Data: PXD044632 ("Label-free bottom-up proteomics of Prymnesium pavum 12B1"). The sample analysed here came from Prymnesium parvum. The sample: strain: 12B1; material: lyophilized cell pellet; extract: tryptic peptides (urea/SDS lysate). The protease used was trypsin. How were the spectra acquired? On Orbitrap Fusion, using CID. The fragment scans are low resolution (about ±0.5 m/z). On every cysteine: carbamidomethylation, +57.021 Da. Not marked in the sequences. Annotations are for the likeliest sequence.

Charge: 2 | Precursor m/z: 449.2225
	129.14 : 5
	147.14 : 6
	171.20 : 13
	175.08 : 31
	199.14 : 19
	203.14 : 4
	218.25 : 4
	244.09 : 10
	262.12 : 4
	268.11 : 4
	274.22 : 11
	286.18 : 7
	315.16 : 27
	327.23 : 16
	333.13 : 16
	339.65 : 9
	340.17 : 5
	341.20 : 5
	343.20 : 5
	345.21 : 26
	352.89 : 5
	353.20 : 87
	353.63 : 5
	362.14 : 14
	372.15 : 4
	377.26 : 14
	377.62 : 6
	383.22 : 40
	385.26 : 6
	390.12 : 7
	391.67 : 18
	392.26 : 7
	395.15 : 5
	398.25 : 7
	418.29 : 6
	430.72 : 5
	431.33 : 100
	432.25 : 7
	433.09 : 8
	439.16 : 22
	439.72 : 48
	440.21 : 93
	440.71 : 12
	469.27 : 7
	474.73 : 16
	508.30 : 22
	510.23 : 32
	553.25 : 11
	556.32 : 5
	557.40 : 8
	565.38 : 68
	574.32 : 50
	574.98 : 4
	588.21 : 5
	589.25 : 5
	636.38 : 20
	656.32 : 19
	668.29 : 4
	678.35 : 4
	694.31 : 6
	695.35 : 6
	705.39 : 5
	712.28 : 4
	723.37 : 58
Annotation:
m/z 274.22: y2 +VR
m/z 345.21: y3 +A
m/z 508.30: y4 +Y
m/z 565.38: y5 +G
m/z 636.38: y6 +A
m/z 723.37: y7 +S
m/z 262.12: b3 +SSS
m/z 333.13: b4 +A
m/z 390.12: b5 +G
m/z 553.25: b6 +Y
m/z 327.23: y3-H2O
m/z 244.09: b3-H2O
m/z 315.16: b4-H2O
m/z 372.15: b5-H2O
m/z 147.14: a2
m/z 175.08: y1 or b2
m/z 362.14: a5 or y7(2+)
m/z 440.21: p-H2O(2+)
Best match: SSSAGYAVR
Match probability: 0.99
Molecular formula: C37H60N12O14 | Precursor mass error: -5.3 ppm | Intensity explained: 40% | Cleavages seen: 6 of 8 | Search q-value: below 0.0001 | Protein: Uncharacterized protein (AB1Y20_003520, A0AB34J781) | Species: Prymnesium parvum | Residues whose order the peaks leave open: V8-R9